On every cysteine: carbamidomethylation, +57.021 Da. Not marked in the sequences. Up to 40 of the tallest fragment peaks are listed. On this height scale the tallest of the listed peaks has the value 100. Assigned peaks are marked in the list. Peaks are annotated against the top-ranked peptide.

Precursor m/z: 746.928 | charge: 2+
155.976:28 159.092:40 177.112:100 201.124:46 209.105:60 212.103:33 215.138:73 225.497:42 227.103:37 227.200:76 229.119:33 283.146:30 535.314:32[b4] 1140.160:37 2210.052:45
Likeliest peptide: HQRIHTGKKPYK 0.60
Neutral mass: 1491.841 Da

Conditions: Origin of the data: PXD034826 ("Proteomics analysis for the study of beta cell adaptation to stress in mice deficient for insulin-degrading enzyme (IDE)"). Material from Mus musculus was analysed. Sample details: strain: NOD; material: pancreatic islets. The protease here was trypsin. Mass spectrometer used: timsTOF. The peak lists were processed by MaxQuant, which moves fragments of known charge to their 1+ m/z.